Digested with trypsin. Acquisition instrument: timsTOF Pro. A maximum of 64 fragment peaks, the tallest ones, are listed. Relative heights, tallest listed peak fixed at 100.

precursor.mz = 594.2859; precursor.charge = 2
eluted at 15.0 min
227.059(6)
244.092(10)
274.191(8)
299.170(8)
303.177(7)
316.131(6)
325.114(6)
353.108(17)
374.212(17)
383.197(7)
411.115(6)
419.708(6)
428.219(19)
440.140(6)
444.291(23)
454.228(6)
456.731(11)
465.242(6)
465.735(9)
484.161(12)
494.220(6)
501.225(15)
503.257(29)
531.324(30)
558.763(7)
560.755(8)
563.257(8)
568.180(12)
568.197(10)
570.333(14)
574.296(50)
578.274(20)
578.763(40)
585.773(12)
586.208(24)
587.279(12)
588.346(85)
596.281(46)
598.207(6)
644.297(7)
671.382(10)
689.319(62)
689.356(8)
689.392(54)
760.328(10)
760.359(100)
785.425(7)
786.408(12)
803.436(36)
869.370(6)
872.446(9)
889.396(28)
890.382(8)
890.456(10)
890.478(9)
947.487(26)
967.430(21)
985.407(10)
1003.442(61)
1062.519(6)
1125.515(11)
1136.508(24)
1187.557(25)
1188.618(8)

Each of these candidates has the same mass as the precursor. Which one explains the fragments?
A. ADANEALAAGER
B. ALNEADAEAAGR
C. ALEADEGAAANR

The answer is B, ALNEADAEAAGR.

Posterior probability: 0.99
Labelled peaks: 299.170 -> b3 | 303.177 -> y3 | 374.212 -> y4 | 428.219 -> b4 | 503.257 -> y5 | 558.763 -> y11²⁺ | 574.296 -> y6 | 585.773 -> prec-NH3²⁺ | 689.319 -> y7 | 760.359 -> y8 | 889.396 -> y9 | 1003.442 -> y10 | 1187.557 -> prec